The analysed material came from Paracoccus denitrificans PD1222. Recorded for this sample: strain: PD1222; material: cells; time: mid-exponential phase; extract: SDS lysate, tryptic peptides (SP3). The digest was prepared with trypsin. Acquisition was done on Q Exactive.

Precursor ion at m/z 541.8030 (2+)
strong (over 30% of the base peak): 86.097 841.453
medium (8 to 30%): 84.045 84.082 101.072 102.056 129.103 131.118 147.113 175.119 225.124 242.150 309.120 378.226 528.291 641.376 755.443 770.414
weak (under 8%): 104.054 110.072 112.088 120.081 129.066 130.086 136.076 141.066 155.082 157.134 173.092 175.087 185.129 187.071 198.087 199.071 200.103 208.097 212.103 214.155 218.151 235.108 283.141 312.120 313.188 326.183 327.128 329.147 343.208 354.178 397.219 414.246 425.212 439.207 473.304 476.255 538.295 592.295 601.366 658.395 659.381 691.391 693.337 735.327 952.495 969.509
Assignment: IQAELNAPAR - firm
Modified residues: none
Calculated monoisotopic mass: 1081.5880 Da
Explained intensity: 60%
Cleavages seen: 8 of 9
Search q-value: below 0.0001
Protein match: DNA polymerase III subunit alpha (Pden_1762, A1B2W5)
Residues: 1101-1110
Taxon: Paracoccus denitrificans
Residues the ladder does not order: P8-A9
Annotation:
84.045: Imm-E-H2O
86.097: Imm-L/I
101.072: Imm-Q
102.056: Imm-E
112.088: Imm-R-NH3
175.119: y1
200.103: int QA
214.155: a2
225.124: b2-NH3
242.150: b2
283.141: int NAP
313.188: b3
326.183: y3-NH3
329.147: int QAE
343.208: y3
354.178: int NAPA
397.219: y4-NH3
414.246: y4
476.255: y9-H2O++
528.291: y5
641.376: y6
770.414: y7
841.453: y8
952.495: y9-NH3
969.509: y9